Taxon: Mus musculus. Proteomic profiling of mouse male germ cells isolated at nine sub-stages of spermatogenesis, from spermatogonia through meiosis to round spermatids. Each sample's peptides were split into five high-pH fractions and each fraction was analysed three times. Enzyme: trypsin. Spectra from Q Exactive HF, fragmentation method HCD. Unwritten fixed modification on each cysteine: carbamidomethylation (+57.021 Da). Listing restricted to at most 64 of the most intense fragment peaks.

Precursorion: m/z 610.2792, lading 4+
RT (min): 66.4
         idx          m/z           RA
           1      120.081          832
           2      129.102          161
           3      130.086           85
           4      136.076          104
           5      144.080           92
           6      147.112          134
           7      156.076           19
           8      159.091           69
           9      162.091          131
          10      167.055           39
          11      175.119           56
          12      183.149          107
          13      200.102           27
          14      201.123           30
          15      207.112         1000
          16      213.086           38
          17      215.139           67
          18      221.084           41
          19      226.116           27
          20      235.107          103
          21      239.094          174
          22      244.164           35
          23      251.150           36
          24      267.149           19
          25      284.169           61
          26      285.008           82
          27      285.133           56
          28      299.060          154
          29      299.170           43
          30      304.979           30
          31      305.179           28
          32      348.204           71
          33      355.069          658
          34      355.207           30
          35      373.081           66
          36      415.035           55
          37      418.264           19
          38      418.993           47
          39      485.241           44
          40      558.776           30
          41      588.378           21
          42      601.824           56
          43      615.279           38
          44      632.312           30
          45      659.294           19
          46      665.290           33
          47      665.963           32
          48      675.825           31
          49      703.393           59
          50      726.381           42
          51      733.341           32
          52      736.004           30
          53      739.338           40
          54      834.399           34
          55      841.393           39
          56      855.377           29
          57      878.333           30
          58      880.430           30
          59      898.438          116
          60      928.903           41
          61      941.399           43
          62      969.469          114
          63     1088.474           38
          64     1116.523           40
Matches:
* SFPLHFDEN[+0.9840]SFFAGDKNEAHK | 98%
Modified residues: deamidation on N9; Formula: C111H152N28O35; Calculated mass: 2437.0975 Da; Share of listed intensity explained: 58%; Bonds covered: 16 of 20; Observed mass: 2437.088 Da; Order not fixed by the main ion series: S1-F2, P3-L4, D7-E8, G14-D15
Annotated peaks:
y1	147.112
y2	284.169
y3	355.207
y4³⁺	162.091
y5³⁺	200.102
y6	726.381
y8	898.438
y9	969.469
y9²⁺	485.241
y10	1116.523
y10²⁺	558.776
y11²⁺	632.312
y12²⁺	675.825
y13²⁺	733.341
y15²⁺	855.377
y16²⁺	928.903
y17³⁺	665.290
b2	235.107
b9	1088.474
y1-H2O	129.102
y1-NH3	130.086
y2-NH3	267.149
y8-H2O	880.430
a2	207.112
internal LH	251.150
internal HF	285.133
internal PLH	348.204
internal PLHFDE	739.338
imm(F)	120.081